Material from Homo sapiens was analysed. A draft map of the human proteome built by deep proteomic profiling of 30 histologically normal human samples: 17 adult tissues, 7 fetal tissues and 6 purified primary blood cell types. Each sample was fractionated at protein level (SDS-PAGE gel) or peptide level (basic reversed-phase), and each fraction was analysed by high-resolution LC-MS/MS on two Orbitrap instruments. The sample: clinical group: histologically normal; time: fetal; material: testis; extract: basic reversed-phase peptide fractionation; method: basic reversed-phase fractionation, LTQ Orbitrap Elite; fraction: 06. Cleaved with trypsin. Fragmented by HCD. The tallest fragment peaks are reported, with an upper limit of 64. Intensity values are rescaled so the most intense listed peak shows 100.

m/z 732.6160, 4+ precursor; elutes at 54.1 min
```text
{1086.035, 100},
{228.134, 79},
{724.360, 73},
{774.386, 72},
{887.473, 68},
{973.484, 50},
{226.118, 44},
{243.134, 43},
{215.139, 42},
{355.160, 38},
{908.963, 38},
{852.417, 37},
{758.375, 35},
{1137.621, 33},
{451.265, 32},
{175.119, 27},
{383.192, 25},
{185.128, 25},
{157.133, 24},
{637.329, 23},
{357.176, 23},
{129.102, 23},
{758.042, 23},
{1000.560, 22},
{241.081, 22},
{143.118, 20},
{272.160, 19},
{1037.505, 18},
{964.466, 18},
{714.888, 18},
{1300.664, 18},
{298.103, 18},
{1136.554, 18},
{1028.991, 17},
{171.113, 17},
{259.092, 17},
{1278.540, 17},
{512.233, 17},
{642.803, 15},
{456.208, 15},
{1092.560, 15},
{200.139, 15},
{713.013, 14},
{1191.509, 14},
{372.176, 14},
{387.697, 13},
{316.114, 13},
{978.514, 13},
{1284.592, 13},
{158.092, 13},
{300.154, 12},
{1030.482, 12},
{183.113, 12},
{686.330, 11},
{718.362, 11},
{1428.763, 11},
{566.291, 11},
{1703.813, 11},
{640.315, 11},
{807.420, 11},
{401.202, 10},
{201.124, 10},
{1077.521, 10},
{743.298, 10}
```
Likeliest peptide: [Carbamyl]-ALEEGLTPQEIC[Carbamidomethyl]DKYHIIHADIYR 99%
Modifications: carbamylation on the N-terminus and carbamidomethylation on C12 | Molecular formula: C129H199N35O41S | Monoisotopic mass: 2926.4283 Da | Error: +2.2 ppm | Cleavages seen: 18 of 23 | Protein: Methionine--tRNA ligase, cytoplasmic (MARS1, P56192)
Matched peaks:
```text
{1086.035, 100} [y17++],
{228.134, 79} [b2+],
{724.360, 73} [y17+++],
{774.386, 72} [y6+],
{887.473, 68} [y7+],
{973.484, 50} [y15++],
{226.118, 44} [internal-PQ],
{243.134, 43} [internal-LE],
{215.139, 42} [internal-LT],
{355.160, 38} [internal-PQE],
{908.963, 38} [y14++],
{852.417, 37} [y13++],
{758.375, 35} [y18+++ M+1],
{1137.621, 33} [y9+],
{451.265, 32} [y3+],
{175.119, 27} [y1+],
{383.192, 25} [?],
{185.128, 25} [?],
{157.133, 24} [?],
{637.329, 23} [y5+],
{357.176, 23} [b3+],
{129.102, 23} [?],
{758.042, 23} [y18+++],
{1000.560, 22} [y8+],
{241.081, 22} [internal-EE-H2O],
{143.118, 20} [internal-GL-CO],
{272.160, 19} [internal-GLT],
{1037.505, 18} [y16++],
{964.466, 18} [b9-H2O+],
{714.888, 18} [y11++],
{1300.664, 18} [y10+],
{298.103, 18} [internal-EEG-H2O],
{1136.554, 18} [y18++],
{1028.991, 17} [y16-NH3++],
{171.113, 17} [internal-GL],
{259.092, 17} [internal-EE],
{1278.540, 17} [?],
{512.233, 17} [?],
{642.803, 15} [?],
{456.208, 15} [internal-TPQE],
{1092.560, 15} [?],
{200.139, 15} [a2+],
{713.013, 14} [?],
{1191.509, 14} [?],
{372.176, 14} [internal-LEE],
{387.697, 13} [y6++],
{316.114, 13} [internal-EEG],
{978.514, 13} [?],
{1284.592, 13} [?],
{158.092, 13} [y1-NH3+],
{300.154, 12} [internal-EGL],
{1030.482, 12} [?],
{183.113, 12} [?],
{686.330, 11} [?],
{718.362, 11} [?],
{1428.763, 11} [y11+],
{566.291, 11} [y4+],
{1703.813, 11} [y13+],
{640.315, 11} [?],
{807.420, 11} [?],
{401.202, 10} [internal-EGLT],
{201.124, 10} [?],
{1077.521, 10} [b18++],
{743.298, 10} [internal-PQEIC[Carbamidomethyl]D]
```